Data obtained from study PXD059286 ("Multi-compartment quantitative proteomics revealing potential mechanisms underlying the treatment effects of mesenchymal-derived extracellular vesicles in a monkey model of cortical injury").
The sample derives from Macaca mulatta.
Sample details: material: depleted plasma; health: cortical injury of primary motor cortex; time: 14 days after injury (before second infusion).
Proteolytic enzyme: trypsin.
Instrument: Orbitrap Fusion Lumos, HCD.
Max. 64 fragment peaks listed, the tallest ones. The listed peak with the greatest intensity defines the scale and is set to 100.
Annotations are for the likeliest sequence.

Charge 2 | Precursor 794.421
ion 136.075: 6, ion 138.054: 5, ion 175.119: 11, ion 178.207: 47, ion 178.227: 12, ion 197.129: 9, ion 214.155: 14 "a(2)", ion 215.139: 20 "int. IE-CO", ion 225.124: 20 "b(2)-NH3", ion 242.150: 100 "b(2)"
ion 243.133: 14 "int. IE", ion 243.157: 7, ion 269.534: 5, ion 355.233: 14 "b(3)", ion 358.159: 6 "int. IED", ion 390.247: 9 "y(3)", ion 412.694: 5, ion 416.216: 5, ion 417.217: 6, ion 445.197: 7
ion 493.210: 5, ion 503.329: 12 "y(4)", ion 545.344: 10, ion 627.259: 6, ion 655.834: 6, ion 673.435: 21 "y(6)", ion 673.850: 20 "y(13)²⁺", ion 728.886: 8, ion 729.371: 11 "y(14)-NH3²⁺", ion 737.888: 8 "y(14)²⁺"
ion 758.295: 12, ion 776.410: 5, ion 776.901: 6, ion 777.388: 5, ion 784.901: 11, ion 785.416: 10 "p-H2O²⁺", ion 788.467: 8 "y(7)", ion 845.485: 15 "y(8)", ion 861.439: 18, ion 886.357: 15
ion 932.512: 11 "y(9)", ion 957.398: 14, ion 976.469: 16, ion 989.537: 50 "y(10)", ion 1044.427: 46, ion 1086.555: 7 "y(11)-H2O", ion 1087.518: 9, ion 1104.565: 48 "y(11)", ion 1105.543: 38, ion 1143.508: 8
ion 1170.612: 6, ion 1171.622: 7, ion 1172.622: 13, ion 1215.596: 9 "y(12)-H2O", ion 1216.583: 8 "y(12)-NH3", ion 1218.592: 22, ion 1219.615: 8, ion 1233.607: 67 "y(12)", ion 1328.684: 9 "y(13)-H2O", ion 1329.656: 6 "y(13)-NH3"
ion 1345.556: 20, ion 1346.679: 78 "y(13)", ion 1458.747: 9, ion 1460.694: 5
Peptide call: IQIEDGSGDAVLSRK (99%)
PTMs: none
Elemental formula: C66H114N20O25
Share of listed intensity explained: 57%
Cleavages seen: 11 of 14
Stretches of unproven order: A10-V11, S13-K15